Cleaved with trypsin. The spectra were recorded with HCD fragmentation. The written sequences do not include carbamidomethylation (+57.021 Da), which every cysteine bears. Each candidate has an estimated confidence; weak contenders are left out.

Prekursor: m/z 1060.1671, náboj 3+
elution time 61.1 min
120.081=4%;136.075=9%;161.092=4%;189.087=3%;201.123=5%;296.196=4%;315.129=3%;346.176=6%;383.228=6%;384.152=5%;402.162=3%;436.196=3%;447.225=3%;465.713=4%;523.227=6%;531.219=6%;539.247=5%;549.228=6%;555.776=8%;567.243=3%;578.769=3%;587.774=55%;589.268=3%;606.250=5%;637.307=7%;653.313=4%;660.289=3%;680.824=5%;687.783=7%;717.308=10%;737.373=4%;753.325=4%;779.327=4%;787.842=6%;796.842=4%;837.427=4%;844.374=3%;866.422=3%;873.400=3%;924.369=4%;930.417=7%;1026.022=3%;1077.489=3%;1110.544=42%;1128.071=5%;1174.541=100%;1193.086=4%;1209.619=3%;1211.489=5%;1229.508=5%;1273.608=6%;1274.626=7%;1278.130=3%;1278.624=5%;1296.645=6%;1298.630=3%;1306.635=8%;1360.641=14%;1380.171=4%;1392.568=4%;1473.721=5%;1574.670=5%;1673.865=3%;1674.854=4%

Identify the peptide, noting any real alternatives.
{"TSSGSFGGNEGFTYISLLSVPFGGVGHSGM(+15.99)GR": "confident"}

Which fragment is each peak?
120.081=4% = immonium F;136.075=9% = immonium Y;161.092=4% = a2+;189.087=3% = b2+;201.123=5% = int IS;296.196=4% = ?;315.129=3% = b4-H2O+;346.176=6% = ?;383.228=6% = ?;384.152=5% = ?;402.162=3% = b5-H2O+;436.196=3% = y4+;447.225=3% = ?;465.713=4% = y10++;523.227=6% = y5+;531.219=6% = ?;539.247=5% = y11++;549.228=6% = b6-H2O+;555.776=8% = y12-CH4SO++;567.243=3% = b6+;578.769=3% = y12-H2O++;587.774=55% = y12++;589.268=3% = ?;606.250=5% = b7-H2O+;637.307=7% = y13++;653.313=4% = y7-CH4SO+;660.289=3% = y6+;680.824=5% = y14++;687.783=7% = ?;717.308=10% = y7+;737.373=4% = y15++;753.325=4% = ?;779.327=4% = ?;787.842=6% = ?;796.842=4% = ?;837.427=4% = y17++;844.374=3% = ?;866.422=3% = y10-CH4SO+;873.400=3% = y9+;924.369=4% = b10+;930.417=7% = y10+;1026.022=3% = y20++;1077.489=3% = y11+;1110.544=42% = y12-CH4SO+;1128.071=5% = y22++;1174.541=100% = y12+;1193.086=4% = ?;1209.619=3% = y13-CH4SO+;1211.489=5% = b13-H2O+;1229.508=5% = b13+;1273.608=6% = y13+;1274.626=7% = y26-CH4SO++;1278.130=3% = y25++;1278.624=5% = y25++ isotope;1296.645=6% = y14-CH4SO+;1298.630=3% = ?;1306.635=8% = y26++;1360.641=14% = y14+;1380.171=4% = y27++;1392.568=4% = b14+;1473.721=5% = y15+;1574.670=5% = b16-H2O+;1673.865=3% = ?;1674.854=4% = ?